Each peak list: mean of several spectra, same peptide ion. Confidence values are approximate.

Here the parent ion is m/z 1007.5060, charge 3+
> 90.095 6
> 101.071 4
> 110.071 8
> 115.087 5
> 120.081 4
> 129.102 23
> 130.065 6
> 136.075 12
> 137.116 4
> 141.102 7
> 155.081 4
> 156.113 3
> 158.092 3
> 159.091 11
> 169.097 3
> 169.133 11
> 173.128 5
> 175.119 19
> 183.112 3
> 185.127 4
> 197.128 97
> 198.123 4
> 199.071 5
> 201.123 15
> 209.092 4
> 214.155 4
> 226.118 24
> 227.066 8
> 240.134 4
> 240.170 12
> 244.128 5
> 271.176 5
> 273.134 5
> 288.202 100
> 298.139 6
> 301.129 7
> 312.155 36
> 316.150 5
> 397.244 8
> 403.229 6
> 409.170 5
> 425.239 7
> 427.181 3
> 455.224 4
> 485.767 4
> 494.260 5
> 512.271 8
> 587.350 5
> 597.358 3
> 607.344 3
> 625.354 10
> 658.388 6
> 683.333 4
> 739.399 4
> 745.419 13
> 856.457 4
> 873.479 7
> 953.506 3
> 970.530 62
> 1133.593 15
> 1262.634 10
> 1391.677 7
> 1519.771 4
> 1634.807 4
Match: LM[+15.9949]DLS[+42.0106]INKNWIDKEEYPQSAAIDLR - 75% / LMDLS[+42.0106]INKNW[+15.9949]IDKEEYPQSAAIDLR - 25%
The fragments leave the site open.
Ion assignments (first sequence):
y1: 175.12
y2: 288.20
y3: 403.23
y5: 587.35
y6: 658.39
y7: 745.42
y8: 873.48
y9: 970.53
y9(2+): 485.77
y10: 1133.59
y11: 1262.63
y12: 1391.68
y13: 1519.77
y14: 1634.81
y1-NH3: 158.09
y2-NH3: 271.18
y8-NH3: 856.46
y9-NH3: 953.51
b2-CH4SO: 197.13
b3-CH4SO: 312.16
b4-CH4SO: 425.24
int. AI: 185.13
int. PQ-CO: 198.12
int. PQ: 226.12
int. DK: 244.13
int. NW-CO: 273.13
int. NW: 301.13
int. PQSAA: 455.22
imm. Q: 101.07
imm. Y: 136.08
imm. W: 159.09

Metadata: Sample organism: Escherichia coli. Fragmentation by HCD.